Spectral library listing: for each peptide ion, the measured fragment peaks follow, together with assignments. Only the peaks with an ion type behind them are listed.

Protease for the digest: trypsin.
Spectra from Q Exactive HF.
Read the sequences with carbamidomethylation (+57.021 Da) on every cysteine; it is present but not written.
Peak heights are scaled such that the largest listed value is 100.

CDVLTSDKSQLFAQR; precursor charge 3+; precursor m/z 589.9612
120.0811, 100 = immonium F
133.0431, 13 = a1
175.1192, 19 = y1
244.1297, 17 = int. DK
248.0701, 14 = a2
276.0652, 85 = b2
347.1384, 18 = a3
374.2143, 16 = y3
375.1333, 57 = b3
489.2806, 17 = y8^2
521.2847, 36 = y4
546.7932, 12 = y9^2
632.3243, 11 = y11-17^2
634.3681, 33 = y5
640.8348, 60 = y11^2
697.3740, 55 = y12^2
746.9106, 20 = y13^2
762.4268, 18 = y6
849.4583, 58 = y7
977.5514, 11 = y8
1179.6134, 13 = y10
1280.6606, 10 = y11
Estimated confidence: firm

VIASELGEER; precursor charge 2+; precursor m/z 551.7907
157.1333, 6 = int. IA-28
158.0923, 3 = y1-17
159.0760, 4 = int. AS
171.1120, 3 = int. LG
175.1187, 31 = y1
185.1283, 3 = int. IA
185.1645, 88 = a2
187.0708, 2 = int. GE
189.0869, 4 = int. SE-28
199.0706, 7 = int. SE-18
213.1593, 33 = b2
217.0816, 3 = int. SE
284.1958, 4 = b3
304.1607, 10 = y2
490.2265, 13 = y4
603.3063, 13 = y5
732.3491, 6 = y6
819.3831, 26 = y7
890.4192, 100 = y8
1003.5044, 7 = y9
Estimated confidence: firm

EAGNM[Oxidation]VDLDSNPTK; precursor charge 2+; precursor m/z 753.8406
129.1021, 5 = y1-18
130.0860, 6 = y1-17
147.1125, 15 = y1
172.0712, 12 = int. GN
173.0916, 12 = a2
183.0760, 14 = b2-18
199.1071, 5 = int. PT
201.0862, 7 = b2
212.1022, 4 = int. NP
219.1155, 7 = int. M[Oxidation]V-28
247.1102, 3 = int. M[Oxidation]V
248.1599, 10 = y2
262.0843, 6 = int. NM[Oxidation]
319.1064, 15 = int. GNM[Oxidation]
327.2013, 7 = y3-18
345.2122, 73 = y3
354.1397, 20 = b4-18
355.1236, 14 = b4-17
372.1499, 2 = b4
390.1423, 3 = int. AGNM[Oxidation]
442.2292, 2 = y4-17
459.2551, 9 = y4
501.1747, 64 = b5-18
502.1549, 10 = b5-17
519.1849, 5 = b5
546.2869, 34 = y5
568.2677, 4 = y10^2
600.2448, 2 = b6-18
644.2868, 5 = y6-17
661.3129, 29 = y6
715.2675, 2 = b7-18
774.3982, 33 = y7
871.4107, 8 = y8-18
889.4235, 100 = y8
970.4810, 2 = y9-18
988.4915, 57 = y9
1071.5310, 11 = y10-64
1135.5292, 11 = y10
Estimated confidence: firm

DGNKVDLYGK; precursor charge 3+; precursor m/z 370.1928
129.1023, 72 = y1-18
130.0863, 18 = y1-17
136.0757, 62 = immonium Y
145.0606, 13 = a2
147.1127, 30 = y1
155.0451, 6 = b2-18
173.0557, 10 = b2
184.1021, 3 = y3^2
186.1237, 24 = y2-18
187.1076, 10 = y2-17
201.1234, 14 = int. DL-28
204.1342, 100 = y2
229.1188, 5 = int. DL
240.6442, 3 = y4^2
287.0981, 3 = b3
343.1976, 5 = int. KVD
367.1974, 79 = y3
397.1825, 3 = b4-18
398.1675, 8 = b4-17
399.2349, 3 = int. GNKV
403.2270, 3 = y7-17^2
415.1931, 5 = b4
468.7601, 2 = y8^2
480.2822, 20 = y4
488.7602, 6 = y9-17^2
496.2509, 6 = b5-18
514.2614, 13 = b5
595.3088, 29 = y5
611.2792, 7 = b6-18
612.2641, 6 = b6-17
629.2876, 16 = b6
694.3781, 14 = y6
Estimated confidence: firm